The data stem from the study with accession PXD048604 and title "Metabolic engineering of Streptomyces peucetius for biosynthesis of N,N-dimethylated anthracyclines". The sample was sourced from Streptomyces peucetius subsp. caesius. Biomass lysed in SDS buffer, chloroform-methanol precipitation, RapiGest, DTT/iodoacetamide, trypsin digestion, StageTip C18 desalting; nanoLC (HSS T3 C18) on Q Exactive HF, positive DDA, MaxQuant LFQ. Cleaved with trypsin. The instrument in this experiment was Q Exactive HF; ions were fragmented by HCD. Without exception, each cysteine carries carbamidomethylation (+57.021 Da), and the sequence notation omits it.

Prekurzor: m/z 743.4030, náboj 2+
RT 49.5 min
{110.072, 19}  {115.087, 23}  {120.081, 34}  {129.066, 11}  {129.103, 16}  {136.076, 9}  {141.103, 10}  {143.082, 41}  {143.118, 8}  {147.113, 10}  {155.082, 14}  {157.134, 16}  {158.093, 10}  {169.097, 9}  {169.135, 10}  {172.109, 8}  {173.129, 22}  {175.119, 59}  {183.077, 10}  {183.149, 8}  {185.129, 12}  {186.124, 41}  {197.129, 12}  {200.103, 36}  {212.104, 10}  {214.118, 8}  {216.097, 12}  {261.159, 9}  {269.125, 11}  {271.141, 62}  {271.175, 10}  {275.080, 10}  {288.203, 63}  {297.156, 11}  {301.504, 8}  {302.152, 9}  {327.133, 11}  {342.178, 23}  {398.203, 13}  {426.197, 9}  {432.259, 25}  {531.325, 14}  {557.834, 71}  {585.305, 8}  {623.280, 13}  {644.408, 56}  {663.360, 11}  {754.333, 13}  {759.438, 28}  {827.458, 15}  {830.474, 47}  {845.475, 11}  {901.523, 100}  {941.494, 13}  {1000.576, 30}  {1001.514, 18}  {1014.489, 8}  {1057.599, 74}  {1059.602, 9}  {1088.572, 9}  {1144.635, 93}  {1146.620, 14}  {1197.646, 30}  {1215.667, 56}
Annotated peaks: 115.087: a_2 | 143.082: b_2 | 158.093: y_1-NH3 | 172.109: internal AQ-CO | 175.119: y_1 | 200.103: internal AQ | 216.097: internal ASG | 271.141: b_3 | 271.175: y_2-NH3 | 288.203: y_2 | 342.178: b_4 | 432.259: y_4 | 531.325: y_5 | 585.305: b_7 | 644.408: y_6 | 663.360: y_14-H2O++ | 759.438: y_7 | 830.474: y_8 | 1000.576: y_10 | 1057.599: y_11 | 1144.635: y_12 | 1215.667: y_13
Possible sequences:
1. AAQASGVAADLVSGLR 90%
Formula: C62H108N20O22
Error: -2.2 ppm
Order not fixed by the main ion series: S13-G14